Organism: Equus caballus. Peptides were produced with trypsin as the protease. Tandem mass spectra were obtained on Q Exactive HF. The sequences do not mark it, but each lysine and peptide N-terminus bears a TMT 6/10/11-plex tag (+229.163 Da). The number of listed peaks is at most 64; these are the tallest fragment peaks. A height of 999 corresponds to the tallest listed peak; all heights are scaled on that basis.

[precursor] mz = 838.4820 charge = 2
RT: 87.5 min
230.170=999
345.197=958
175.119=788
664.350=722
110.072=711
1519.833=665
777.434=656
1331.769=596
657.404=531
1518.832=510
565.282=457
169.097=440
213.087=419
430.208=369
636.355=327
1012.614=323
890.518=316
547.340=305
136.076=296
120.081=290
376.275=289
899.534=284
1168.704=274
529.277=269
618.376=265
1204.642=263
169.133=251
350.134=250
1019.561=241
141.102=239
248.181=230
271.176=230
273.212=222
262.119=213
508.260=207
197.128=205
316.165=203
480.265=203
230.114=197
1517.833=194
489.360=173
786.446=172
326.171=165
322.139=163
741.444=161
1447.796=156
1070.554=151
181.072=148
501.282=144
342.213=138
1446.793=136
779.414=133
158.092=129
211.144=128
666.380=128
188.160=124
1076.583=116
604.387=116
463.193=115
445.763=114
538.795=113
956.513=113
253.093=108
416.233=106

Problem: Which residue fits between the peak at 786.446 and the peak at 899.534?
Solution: Measured gap 113.088 versus residue mass 113.084: a match to leucine or isoleucine (L/I).

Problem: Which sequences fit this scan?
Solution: DYGVLLEGAGLALR (confident, 99%)

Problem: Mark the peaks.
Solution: 230.170 = tag ion, 345.197 = b1, 175.119 = y1, 664.350 = b4, 777.434 = b5, 1331.769 = y13, 657.404 = y7, 565.282 = b3, 636.355 = a4, 1012.614 = y10, 890.518 = b6, 547.340 = y11-H2O(2+), 136.076 = Y immonium, 899.534 = y9, 1168.704 = y12, 1204.642 = b10, 1019.561 = b7, 271.176 = y2-NH3, 508.260 = b2, 480.265 = a2, 786.446 = y8, 342.213 = y3-NH3, 158.092 = y1-NH3, 1076.583 = b8

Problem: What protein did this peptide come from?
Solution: Thioredoxin-dependent peroxide reductase, mitochondrial (PRDX3, F6Z7J2), residues 267 to 280 (other genes whose proteins hold it: 1).